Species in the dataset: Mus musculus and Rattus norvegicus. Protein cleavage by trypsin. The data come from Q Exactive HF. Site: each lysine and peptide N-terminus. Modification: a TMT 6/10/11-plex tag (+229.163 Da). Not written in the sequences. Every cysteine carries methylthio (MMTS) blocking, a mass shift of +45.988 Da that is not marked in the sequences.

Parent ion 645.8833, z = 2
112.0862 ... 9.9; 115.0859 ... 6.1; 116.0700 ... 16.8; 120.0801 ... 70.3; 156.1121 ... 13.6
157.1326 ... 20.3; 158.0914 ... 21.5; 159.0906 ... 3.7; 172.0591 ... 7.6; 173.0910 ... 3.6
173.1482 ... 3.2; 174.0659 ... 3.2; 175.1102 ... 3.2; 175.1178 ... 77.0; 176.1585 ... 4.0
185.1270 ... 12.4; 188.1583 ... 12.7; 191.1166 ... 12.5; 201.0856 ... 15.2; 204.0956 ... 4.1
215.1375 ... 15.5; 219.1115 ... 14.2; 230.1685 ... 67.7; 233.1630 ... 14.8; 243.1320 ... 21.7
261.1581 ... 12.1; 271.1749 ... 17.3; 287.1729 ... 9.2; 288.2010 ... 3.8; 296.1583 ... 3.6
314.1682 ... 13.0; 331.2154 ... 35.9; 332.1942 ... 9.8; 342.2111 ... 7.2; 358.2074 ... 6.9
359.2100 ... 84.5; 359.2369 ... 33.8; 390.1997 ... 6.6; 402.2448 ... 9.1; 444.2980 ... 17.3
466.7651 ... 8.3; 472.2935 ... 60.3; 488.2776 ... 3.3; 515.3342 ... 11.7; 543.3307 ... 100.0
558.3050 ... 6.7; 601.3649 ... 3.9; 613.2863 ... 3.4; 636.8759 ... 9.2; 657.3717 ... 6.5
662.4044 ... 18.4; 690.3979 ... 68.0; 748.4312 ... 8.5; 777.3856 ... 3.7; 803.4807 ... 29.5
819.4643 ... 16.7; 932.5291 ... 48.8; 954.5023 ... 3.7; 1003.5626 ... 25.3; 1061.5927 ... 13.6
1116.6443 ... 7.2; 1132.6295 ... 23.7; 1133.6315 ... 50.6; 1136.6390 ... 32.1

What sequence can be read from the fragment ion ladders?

Precursor m/z 645.8833 at 2+ works out to 1289.752 Da neutral mass.

y ladder, starting at 19.018 for water plus a proton, read from the C-terminus:
y1 175.1178: +156.1000 = R
y2 288.2010: +113.0832 = L/I
y3 359.2369: +71.0359 = A
y4 488.2776: +129.0407 = E
y5 601.3649: +113.0873 = L/I
y6 748.4312: +147.0663 = F
y7 819.4643: +71.0331 = A
Subtracting the last y ion from MH+: 471.30 = possibly E + L/I, after taking off the terminal +229.16

b ladder (N-terminus first), start = proton (1.007):
b1 359.2100: +358.2027 = E with the terminal +229.16
b2 472.2935: +113.0835 = L/I
b3 543.3307: +71.0372 = A
b4 690.3979: +147.0672 = F
b5 803.4807: +113.0828 = L/I
b6 932.5291: +129.0484 = E
b7 1003.5626: +71.0335 = A
b8 1116.6443: +113.0817 = L/I
Step from the last b ion to MH+ less water: 156.10 = R

With a calculated mass of 1289.755 Da, ELAFLEALR is the matched peptide. The mass differences alone cannot distinguish L from I.

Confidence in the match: near certain, 99%
Assigned peaks: y1 at 175.1178, y2 at 288.2010, y3 at 359.2369, y4 at 488.2776, y5 at 601.3649, y6 at 748.4312, y7 at 819.4643, b1 at 359.2100, b2 at 472.2935, b3 at 543.3307, b4 at 690.3979, b5 at 803.4807, b6 at 932.5291, b7 at 1003.5626, b8 at 1116.6443, y1-NH3 at 158.0914, y2-NH3 at 271.1749, y3-NH3 at 342.2111, a1 at 331.2154, a2 at 444.2980, a3 at 515.3342, a4 at 662.4044, prec-H2O++ at 636.8759, internal LA-CO at 157.1326, internal EA-CO at 173.0910, internal LA at 185.1270, internal AF-CO at 191.1166, internal EA at 201.0856, internal LE-CO at 215.1375, internal AF at 219.1115, internal FL-CO at 233.1630, internal LE at 243.1320, internal FL at 261.1581, internal LEA-H2O at 296.1583, internal LEA at 314.1682, internal LAF at 332.1942, internal FLE at 390.1997, immonium R-NH3 at 112.0862, immonium F at 120.0801, whole tag at 230.1685